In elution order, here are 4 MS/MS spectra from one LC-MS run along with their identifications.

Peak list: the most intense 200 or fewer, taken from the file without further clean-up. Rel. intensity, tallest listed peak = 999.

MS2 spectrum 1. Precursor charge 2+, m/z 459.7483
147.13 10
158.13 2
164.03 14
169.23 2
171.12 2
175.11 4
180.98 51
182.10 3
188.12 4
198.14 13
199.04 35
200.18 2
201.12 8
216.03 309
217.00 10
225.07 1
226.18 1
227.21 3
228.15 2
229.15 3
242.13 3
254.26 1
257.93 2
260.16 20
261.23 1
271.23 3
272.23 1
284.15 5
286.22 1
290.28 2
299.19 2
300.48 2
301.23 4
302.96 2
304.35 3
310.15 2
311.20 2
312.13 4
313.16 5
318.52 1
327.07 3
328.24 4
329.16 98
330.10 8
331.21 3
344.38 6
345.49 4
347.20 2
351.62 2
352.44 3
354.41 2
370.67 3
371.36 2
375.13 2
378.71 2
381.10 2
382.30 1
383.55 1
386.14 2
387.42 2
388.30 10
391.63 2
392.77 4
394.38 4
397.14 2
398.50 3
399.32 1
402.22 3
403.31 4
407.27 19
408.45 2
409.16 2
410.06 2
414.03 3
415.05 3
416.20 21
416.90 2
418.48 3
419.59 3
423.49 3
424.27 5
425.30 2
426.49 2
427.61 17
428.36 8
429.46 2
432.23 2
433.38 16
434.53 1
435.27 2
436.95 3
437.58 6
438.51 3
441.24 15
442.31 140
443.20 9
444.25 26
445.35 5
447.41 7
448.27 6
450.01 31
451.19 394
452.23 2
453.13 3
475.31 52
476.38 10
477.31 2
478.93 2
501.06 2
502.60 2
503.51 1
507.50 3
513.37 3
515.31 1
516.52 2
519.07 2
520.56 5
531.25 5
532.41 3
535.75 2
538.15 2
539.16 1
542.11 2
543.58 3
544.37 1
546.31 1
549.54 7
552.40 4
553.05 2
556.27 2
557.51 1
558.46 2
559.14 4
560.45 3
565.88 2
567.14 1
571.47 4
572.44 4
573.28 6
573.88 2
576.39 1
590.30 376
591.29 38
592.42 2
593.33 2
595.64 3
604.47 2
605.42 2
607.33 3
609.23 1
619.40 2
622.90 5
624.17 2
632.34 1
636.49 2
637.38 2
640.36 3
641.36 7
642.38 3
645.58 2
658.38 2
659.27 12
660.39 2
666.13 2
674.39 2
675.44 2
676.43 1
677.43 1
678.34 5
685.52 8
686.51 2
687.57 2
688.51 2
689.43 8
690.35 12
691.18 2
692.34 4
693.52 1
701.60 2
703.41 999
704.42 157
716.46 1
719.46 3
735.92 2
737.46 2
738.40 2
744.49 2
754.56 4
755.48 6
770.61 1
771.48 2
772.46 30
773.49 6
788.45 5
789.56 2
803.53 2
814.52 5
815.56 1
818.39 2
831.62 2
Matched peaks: y4+ = 475.31; y5+ +D = 590.30; y6+ +I = 703.41; b2+ +SQ = 216.03; b3+ +I = 329.16; b4+ +D = 444.25; b7+ +SQL = 772.46; b2-NH3+ = 199.04; b4+ 13C = 445.35; y4+ 13C = 476.38; y5+ 13C = 591.29; y6+ 13C = 704.42; b7+ 13C = 773.49
Sequence: SQIDSQLK (confidence 99%)
Elemental formula: C38H67N11O15; Mass error: +0.3 ppm; Bond coverage: 4 of 7

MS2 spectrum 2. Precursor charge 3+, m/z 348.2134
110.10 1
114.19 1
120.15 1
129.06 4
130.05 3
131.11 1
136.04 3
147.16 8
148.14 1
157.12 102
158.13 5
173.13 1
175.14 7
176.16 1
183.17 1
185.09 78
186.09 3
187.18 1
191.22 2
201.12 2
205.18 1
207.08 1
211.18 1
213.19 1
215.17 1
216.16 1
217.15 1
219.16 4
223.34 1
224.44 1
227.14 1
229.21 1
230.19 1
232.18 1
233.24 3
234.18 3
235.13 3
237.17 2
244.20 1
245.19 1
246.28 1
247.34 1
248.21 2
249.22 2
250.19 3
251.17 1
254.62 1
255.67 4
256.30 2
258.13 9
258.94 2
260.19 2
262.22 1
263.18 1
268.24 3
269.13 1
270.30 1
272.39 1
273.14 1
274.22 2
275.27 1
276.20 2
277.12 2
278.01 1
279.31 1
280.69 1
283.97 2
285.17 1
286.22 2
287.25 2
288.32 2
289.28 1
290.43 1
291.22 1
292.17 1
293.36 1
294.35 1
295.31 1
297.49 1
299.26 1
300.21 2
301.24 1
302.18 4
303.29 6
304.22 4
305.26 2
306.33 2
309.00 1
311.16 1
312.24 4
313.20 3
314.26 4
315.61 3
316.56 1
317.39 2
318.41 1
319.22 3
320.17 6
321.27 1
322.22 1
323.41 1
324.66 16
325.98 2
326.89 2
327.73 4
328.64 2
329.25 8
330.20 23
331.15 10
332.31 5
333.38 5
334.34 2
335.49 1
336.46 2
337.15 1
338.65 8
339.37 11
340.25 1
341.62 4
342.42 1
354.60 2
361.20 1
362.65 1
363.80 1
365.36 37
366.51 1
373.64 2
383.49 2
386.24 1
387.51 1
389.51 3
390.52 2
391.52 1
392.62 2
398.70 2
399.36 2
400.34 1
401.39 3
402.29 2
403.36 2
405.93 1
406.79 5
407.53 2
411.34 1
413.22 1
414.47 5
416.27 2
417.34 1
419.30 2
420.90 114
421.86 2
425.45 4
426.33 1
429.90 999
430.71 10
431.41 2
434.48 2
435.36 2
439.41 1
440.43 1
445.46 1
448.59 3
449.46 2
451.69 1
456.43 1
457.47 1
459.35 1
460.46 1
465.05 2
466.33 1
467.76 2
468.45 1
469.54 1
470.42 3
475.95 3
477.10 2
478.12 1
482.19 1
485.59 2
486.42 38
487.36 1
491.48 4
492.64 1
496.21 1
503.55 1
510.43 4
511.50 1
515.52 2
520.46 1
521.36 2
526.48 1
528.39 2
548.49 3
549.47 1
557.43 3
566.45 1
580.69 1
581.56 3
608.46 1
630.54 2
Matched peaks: y6++ = 365.36; y7++ +E = 429.90; y8++ +I = 486.42; b2+ +AI = 185.09; y7-H2O++ = 420.90; a2+ or y1-H2O+ = 157.12
Sequence: AIEVDVLKR (confidence 90%)
Elemental formula: C46H83N13O14; Mass error: +0.1 ppm; Bond coverage: 3 of 8

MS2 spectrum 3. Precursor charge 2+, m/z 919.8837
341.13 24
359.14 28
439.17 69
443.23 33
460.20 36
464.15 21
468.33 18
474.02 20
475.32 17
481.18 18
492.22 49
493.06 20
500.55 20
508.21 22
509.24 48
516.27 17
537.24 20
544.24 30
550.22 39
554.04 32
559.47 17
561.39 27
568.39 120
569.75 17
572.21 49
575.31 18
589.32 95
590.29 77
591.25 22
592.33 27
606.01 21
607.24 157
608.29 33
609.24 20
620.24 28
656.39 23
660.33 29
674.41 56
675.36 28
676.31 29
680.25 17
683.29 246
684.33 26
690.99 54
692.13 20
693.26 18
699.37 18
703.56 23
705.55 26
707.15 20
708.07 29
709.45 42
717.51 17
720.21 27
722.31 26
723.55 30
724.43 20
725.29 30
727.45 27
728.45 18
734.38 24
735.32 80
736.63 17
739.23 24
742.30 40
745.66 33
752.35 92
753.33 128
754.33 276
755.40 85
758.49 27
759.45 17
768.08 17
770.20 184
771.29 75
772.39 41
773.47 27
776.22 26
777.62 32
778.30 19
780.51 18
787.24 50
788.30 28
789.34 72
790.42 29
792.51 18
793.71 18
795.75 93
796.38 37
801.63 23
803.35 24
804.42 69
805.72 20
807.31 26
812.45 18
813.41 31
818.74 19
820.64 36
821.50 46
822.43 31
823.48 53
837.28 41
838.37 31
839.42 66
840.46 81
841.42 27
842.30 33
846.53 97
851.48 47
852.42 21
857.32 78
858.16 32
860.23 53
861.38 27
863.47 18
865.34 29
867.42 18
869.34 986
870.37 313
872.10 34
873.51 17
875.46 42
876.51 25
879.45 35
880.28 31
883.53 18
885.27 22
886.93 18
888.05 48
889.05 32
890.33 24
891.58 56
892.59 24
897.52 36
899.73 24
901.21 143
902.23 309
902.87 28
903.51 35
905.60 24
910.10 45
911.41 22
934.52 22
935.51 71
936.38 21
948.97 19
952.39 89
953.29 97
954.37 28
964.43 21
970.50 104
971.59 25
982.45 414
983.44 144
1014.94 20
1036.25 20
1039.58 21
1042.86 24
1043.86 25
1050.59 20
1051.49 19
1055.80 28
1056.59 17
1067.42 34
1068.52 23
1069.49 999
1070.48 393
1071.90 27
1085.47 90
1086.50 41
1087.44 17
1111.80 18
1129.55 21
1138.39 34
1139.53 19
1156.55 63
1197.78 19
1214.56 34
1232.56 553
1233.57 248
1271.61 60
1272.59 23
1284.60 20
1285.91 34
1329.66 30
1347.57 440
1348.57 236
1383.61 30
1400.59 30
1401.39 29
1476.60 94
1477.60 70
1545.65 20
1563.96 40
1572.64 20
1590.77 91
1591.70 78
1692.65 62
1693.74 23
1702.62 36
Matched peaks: y3+ +YEK = 439.17; y4+ +E = 568.39; y5+ +D = 683.29; y6+ +A = 754.33; y7+ +D = 869.34; y8+ +I = 982.45; y9+ +S = 1069.49; y10+ +Y = 1232.56; y11+ +D = 1347.57; y12+ +E = 1476.60; y13+ +N = 1590.77; y13++ = 795.75; y14++ +T = 846.53; b4+ = 492.22; b5+ +D = 607.24; b6+ +Y = 770.20; b7+ +S = 857.32; b8+ +I = 970.50; b9+ +D = 1085.47; b10+ +A = 1156.55; b11+ +D = 1271.61; b12+ +E = 1400.59; b14+ +YE = 1692.65; y4-H2O+ = 550.22; y8-H2O+ = 964.43; y10-H2O+ = 1214.56; y13-H2O+ = 1572.64; b5-H2O+ = 589.32; b6-H2O+ = 752.35; b6-NH3+ = 753.33; b7-H2O+ = 839.42; b7-NH3+ = 840.46; b8-H2O+ = 952.39; b9-H2O+ = 1067.42; b12-NH3+ = 1383.61; b13-H2O+ = 1545.65; a6+ = 742.30; b4+ 13C = 493.06; b5+ 13C = 608.29; y5+ 13C = 684.33; y6+ 13C = 755.40; b6+ 13C = 771.29; b7-NH3+ 13C = 841.42; b7+ 13C = 858.16; y7+ 13C = 870.37; b8+ 13C = 971.59; y8+ 13C = 983.44; y9+ 13C = 1070.48; b9+ 13C = 1086.50; y10+ 13C = 1233.57; b11+ 13C = 1272.59; y11+ 13C = 1348.57; b12+ 13C = 1401.39; y12+ 13C = 1477.60; y13+ 13C = 1591.70; b14+ 13C = 1693.74
Sequence: FTNEDYSIDADEYEK (confidence 99%)
Elemental formula: C80H111N17O33; Mass error: -0.1 ppm; Bond coverage: 13 of 14

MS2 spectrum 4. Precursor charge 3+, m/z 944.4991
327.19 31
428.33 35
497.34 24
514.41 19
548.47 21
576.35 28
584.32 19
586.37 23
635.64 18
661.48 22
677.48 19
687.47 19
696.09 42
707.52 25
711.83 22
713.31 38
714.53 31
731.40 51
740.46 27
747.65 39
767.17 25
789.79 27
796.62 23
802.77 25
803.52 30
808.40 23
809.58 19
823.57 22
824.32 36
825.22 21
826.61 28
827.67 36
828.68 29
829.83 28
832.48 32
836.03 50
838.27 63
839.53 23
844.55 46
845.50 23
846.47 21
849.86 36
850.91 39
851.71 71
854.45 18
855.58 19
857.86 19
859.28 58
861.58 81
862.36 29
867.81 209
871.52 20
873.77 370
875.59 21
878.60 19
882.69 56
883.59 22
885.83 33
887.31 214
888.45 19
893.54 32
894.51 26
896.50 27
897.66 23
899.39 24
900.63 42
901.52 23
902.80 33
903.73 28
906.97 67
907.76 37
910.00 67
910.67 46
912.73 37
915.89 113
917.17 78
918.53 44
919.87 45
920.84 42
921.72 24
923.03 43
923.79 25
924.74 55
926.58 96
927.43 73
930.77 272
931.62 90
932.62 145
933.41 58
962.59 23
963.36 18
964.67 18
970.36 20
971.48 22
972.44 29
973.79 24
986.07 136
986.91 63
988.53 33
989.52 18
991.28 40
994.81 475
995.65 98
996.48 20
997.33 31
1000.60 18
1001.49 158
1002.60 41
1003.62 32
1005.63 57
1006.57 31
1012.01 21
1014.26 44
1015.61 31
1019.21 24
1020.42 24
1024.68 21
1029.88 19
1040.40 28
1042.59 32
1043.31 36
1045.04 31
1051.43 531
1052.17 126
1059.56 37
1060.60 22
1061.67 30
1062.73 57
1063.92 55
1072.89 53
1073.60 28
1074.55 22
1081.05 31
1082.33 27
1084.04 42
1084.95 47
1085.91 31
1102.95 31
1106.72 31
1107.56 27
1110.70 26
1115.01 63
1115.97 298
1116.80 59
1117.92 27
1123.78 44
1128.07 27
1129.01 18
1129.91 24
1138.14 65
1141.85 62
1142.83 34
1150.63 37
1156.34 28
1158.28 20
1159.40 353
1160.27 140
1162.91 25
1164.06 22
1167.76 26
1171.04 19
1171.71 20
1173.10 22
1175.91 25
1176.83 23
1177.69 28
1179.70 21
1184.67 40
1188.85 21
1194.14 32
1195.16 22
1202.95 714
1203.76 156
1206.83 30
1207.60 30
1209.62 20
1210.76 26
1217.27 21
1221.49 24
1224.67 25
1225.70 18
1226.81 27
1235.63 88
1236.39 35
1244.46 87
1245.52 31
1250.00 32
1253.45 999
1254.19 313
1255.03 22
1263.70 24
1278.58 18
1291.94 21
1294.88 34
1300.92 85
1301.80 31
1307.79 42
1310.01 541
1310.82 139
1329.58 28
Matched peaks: y16++ = 887.31; y17++ +S = 930.77; y18++ +Q = 994.81; y19++ +I = 1051.43; y20++ +E = 1115.97; y21++ +S = 1159.40; y22++ +S = 1202.95; y23++ +T = 1253.45; y24++ +L = 1310.01; y24+++ = 873.77; b3+ +NVL = 327.19; b4+ +T = 428.33; b7+ +SSE = 731.40; b10+ +IQS = 1059.56; y23-H2O++ or y23-NH3++ = 1244.46; b24++ or y24-H2O++ = 1300.92; b10+ 13C = 1060.60
Sequence: NVLTSSEIQSADIIILAVDKNVEM[Oxidation]GR (confidence 99%)
Elemental formula: C120H207N33O43S; Mass error: +0.3 ppm; Bond coverage: 9 of 25

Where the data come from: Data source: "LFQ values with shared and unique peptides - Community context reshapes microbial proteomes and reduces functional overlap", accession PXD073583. Synthetic consortia of gut-derived bacteria were grown as single cultures, pairwise cultures and four-member communities in YCFA medium with wheat straw fiber or fructose as the carbon source. Proteomes of cell pellets and supernatants were profiled to test how community partners, versus carbon source, shape each species' protein abundance and functional overlap. Sample conditions: medium: YCFA medium. Enzyme: trypsin. Dissociation method: CID. Fragments were measured at unit resolution, so match them within 0.5 m/z.